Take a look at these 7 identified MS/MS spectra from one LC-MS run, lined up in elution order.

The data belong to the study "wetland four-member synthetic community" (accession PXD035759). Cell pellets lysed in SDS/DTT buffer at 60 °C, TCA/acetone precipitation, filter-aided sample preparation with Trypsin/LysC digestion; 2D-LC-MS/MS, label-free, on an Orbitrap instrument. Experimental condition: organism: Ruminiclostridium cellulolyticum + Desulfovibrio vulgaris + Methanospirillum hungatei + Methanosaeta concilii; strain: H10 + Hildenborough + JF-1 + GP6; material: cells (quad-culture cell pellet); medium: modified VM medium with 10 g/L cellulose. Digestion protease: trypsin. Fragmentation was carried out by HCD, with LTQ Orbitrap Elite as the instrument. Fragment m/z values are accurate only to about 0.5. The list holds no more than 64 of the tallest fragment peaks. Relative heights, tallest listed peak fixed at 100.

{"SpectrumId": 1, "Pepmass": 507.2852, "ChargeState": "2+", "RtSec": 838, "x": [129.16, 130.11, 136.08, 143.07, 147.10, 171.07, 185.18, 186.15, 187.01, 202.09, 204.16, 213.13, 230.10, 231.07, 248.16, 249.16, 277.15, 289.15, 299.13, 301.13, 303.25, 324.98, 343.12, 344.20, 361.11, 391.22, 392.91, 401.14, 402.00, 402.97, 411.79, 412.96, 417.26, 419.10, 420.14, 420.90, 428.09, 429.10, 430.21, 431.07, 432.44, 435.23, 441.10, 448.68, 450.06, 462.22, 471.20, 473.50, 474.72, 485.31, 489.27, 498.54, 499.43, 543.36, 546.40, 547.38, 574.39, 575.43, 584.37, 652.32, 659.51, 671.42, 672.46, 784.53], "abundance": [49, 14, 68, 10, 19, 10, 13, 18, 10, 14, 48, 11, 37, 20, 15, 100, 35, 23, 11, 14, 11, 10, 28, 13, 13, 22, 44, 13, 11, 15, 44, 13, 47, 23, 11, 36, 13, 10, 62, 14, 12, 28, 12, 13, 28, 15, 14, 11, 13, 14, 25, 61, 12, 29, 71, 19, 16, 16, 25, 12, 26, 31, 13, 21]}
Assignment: NDIKIPEGK
Match confidence: 0.99
Could also be: -
Matched peaks: [(147.10, "y(1)"), (204.16, "y(2)"), (430.21, "y(4)"), (543.36, "y(5)"), (671.42, "y(6)"), (784.53, "y(7)"), (392.91, "y(7) 2+"), (230.10, "b(2)"), (343.12, "b(3)"), (471.20, "b(4)"), (584.37, "b(5)"), (129.16, "y(1)-H2O"), (186.15, "y(2)-H2O"), (213.13, "b(2)-NH3"), (202.09, "a(2)"), (498.54, "precursor-H2O 2+"), (431.07, "y(4) iso1"), (672.46, "y(6) iso1")]

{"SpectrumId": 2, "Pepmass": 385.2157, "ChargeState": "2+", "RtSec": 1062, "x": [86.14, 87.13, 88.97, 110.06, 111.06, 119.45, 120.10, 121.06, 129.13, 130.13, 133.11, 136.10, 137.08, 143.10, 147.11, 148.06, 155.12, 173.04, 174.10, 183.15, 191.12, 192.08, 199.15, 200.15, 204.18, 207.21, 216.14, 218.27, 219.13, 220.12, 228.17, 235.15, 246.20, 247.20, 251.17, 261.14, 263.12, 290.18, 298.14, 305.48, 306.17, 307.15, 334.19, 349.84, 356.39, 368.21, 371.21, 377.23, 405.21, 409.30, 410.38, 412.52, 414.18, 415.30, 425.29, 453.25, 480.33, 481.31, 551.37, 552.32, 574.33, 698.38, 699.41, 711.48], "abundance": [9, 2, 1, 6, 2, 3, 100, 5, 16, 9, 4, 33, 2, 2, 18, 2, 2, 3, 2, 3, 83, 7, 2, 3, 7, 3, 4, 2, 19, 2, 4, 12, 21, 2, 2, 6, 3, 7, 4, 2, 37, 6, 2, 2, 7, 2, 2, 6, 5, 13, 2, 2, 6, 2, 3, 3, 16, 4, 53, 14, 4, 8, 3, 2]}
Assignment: AFAAYVK
Match confidence: 0.99
Could also be: -
Matched peaks: [(147.11, "y(1)"), (246.20, "y(2)"), (409.30, "y(3)"), (480.33, "y(4)"), (551.37, "y(5)"), (698.38, "y(6)"), (219.13, "b(2)"), (290.18, "b(3)"), (129.13, "y(1)-H2O"), (228.17, "y(2)-H2O"), (191.12, "a(2)"), (120.10, "imm(F)"), (136.10, "imm(Y)"), (410.38, "y(3) iso1"), (481.31, "y(4) iso1"), (552.32, "y(5) iso1"), (699.41, "y(6) iso1")]

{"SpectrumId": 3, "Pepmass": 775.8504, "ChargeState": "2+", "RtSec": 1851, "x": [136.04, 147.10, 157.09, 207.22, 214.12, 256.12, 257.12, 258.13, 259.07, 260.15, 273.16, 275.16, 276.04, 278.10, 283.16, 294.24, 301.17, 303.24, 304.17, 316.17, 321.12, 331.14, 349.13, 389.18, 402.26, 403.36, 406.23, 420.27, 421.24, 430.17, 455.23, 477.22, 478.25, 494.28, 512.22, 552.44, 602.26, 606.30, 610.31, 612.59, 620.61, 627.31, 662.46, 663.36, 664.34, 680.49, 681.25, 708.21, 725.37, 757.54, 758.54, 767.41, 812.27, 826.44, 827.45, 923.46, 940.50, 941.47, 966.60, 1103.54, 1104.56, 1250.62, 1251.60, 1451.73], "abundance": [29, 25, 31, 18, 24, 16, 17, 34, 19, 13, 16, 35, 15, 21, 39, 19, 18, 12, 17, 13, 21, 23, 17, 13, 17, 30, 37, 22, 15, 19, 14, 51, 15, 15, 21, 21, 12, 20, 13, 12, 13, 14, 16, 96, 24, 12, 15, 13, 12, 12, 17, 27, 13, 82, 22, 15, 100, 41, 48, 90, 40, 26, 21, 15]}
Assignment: VGGSFYNYGEAMQK
Match confidence: 0.99
Could also be: -
Matched peaks: [(147.10, "y(1)"), (275.16, "y(2)"), (406.23, "y(3)"), (477.22, "y(4)"), (606.30, "y(5)"), (663.36, "y(6)"), (826.44, "y(7)"), (940.50, "y(8)"), (1103.54, "y(9)"), (552.44, "y(9) 2+"), (1250.62, "y(10)"), (1451.73, "y(13)"), (157.09, "b(2)"), (214.12, "b(3)"), (301.17, "b(4)"), (725.37, "b(7)"), (257.12, "y(2)-H2O"), (258.13, "y(2)-NH3"), (389.18, "y(3)-NH3"), (283.16, "b(4)-H2O"), (430.17, "b(5)-H2O"), (273.16, "a(4)"), (420.27, "a(5)"), (136.04, "imm(Y)"), (478.25, "y(4) iso1"), (664.34, "y(6) iso1"), (827.45, "y(7) iso1"), (941.47, "y(8) iso1"), (1104.56, "y(9) iso1"), (1251.60, "y(10) iso1")]

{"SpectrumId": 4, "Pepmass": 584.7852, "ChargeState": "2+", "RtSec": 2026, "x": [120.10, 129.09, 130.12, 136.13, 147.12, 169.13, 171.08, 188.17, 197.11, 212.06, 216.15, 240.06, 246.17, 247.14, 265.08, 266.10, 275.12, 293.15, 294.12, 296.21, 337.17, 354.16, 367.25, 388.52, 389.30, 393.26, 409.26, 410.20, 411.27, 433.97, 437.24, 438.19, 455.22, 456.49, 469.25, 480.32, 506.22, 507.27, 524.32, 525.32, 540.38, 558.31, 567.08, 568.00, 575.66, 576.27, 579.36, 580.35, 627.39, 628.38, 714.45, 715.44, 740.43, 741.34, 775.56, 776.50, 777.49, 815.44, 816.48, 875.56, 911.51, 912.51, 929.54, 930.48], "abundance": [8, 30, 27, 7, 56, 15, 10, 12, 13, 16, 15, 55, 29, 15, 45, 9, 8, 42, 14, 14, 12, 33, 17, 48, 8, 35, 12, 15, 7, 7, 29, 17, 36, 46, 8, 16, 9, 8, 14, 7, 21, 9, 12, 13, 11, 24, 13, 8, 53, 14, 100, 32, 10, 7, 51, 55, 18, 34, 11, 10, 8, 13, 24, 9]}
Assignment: [Gln->pyro-Glu]-QQNTSSFFVK
Match confidence: 0.99
Could also be: -
Matched peaks: [(147.12, "y(1)"), (246.17, "y(2)"), (393.26, "y(3)"), (540.38, "y(4)"), (627.39, "y(5)"), (714.45, "y(6)"), (815.44, "y(7)"), (929.54, "y(8)"), (240.06, "b(2)"), (354.16, "b(3)"), (455.22, "b(4)"), (129.09, "y(1)-H2O"), (911.51, "y(8)-H2O"), (912.51, "y(8)-NH3"), (337.17, "b(3)-NH3"), (437.24, "b(4)-H2O"), (524.32, "b(5)-H2O"), (212.06, "a(2)"), (575.66, "precursor-H2O 2+"), (120.10, "imm(F)"), (628.38, "y(5) iso1"), (715.44, "y(6) iso1"), (816.48, "y(7) iso1"), (930.48, "y(8) iso1")]

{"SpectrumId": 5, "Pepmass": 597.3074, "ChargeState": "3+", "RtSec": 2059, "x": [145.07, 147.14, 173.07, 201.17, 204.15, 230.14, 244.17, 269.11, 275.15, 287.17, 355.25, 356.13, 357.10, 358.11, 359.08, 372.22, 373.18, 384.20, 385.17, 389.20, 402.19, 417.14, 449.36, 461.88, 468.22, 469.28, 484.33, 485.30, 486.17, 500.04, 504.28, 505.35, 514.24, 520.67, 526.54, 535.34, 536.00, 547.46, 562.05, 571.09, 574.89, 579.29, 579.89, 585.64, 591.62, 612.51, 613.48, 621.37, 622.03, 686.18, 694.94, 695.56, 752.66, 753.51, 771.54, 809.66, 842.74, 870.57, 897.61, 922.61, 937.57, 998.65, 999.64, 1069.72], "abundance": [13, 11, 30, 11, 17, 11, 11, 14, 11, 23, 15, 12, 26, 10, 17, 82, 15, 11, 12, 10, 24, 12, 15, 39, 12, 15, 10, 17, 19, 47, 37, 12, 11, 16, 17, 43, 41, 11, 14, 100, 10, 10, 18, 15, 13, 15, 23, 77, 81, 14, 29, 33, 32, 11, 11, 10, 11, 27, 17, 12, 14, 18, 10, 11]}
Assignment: DGNDFTAATGNLKIPAGK
Match confidence: 0.99
Could also be: -
Matched peaks: [(147.14, "y(1)"), (204.15, "y(2)"), (275.15, "y(3)"), (372.22, "y(4)"), (485.30, "y(5)"), (613.48, "y(6)"), (897.61, "y(9)"), (449.36, "y(9) 2+"), (998.65, "y(10)"), (500.04, "y(10) 2+"), (1069.72, "y(11)"), (535.34, "y(11) 2+"), (571.09, "y(12) 2+"), (621.37, "y(13) 2+"), (694.94, "y(14) 2+"), (752.66, "y(15) 2+"), (809.66, "y(16) 2+"), (173.07, "b(2)"), (287.17, "b(3)"), (402.19, "b(4)"), (355.25, "y(4)-NH3"), (269.11, "b(3)-H2O"), (384.20, "b(4)-H2O"), (385.17, "b(4)-NH3"), (145.07, "a(2)"), (591.62, "precursor-H2O 3+"), (373.18, "y(4) iso1"), (999.64, "y(10) iso1")]

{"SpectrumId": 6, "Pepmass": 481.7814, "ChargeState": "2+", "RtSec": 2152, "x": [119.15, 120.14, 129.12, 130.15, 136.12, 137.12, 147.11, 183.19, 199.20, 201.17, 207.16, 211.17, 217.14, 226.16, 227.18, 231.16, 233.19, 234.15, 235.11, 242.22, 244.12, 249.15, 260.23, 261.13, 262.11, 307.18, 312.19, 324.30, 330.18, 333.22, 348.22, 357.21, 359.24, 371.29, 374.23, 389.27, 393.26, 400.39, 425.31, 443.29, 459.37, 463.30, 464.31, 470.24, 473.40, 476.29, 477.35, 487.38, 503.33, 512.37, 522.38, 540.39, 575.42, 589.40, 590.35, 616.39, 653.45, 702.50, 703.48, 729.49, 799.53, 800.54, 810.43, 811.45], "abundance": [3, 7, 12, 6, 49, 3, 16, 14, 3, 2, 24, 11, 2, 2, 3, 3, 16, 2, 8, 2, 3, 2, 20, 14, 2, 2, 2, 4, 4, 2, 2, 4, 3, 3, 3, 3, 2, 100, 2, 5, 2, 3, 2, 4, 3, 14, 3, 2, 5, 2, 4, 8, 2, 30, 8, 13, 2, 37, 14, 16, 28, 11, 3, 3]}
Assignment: YPLLSEIK
Match confidence: 0.99
Could also be: -
Matched peaks: [(147.11, "y(1)"), (260.23, "y(2)"), (389.27, "y(3)"), (476.29, "y(4)"), (589.40, "y(5)"), (702.50, "y(6)"), (799.53, "y(7)"), (400.39, "y(7) 2+"), (261.13, "b(2)"), (374.23, "b(3)"), (487.38, "b(4)"), (129.12, "y(1)-H2O"), (242.22, "y(2)-H2O"), (371.29, "y(3)-H2O"), (233.19, "a(2)"), (477.35, "y(4) iso1"), (590.35, "y(5) iso1"), (800.54, "y(7) iso1")]

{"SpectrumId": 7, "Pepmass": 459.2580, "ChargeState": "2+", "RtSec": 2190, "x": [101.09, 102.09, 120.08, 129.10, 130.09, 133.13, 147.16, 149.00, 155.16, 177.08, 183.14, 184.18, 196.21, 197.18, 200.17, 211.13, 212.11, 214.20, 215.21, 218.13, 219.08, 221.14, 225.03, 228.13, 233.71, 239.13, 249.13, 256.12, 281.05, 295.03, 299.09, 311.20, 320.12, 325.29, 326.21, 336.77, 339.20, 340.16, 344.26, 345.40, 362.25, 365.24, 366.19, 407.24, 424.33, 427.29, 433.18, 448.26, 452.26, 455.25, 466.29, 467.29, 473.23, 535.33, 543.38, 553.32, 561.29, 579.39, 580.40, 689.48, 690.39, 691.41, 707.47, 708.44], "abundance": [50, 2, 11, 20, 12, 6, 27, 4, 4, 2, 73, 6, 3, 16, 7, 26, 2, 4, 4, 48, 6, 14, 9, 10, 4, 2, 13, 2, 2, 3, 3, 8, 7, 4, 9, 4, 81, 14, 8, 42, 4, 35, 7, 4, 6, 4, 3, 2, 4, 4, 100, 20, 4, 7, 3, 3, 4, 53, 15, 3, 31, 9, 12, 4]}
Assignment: [Gln->pyro-Glu]-QVQITFAK
Match confidence: 0.99
Could also be: -
Matched peaks: [(147.16, "y(1)"), (218.13, "y(2)"), (365.24, "y(3)"), (466.29, "y(4)"), (579.39, "y(5)"), (707.47, "y(6)"), (211.13, "b(2)"), (339.20, "b(3)"), (452.26, "b(4)"), (553.32, "b(5)"), (129.10, "y(1)-H2O"), (200.17, "y(2)-H2O"), (448.26, "y(4)-H2O"), (561.29, "y(5)-H2O"), (689.48, "y(6)-H2O"), (690.39, "y(6)-NH3"), (535.33, "b(5)-H2O"), (183.14, "a(2)"), (311.20, "a(3)"), (120.08, "imm(F)"), (366.19, "y(3) iso1"), (467.29, "y(4) iso1"), (580.40, "y(5) iso1"), (691.41, "y(6)-NH3 iso1"), (708.44, "y(6) iso1")]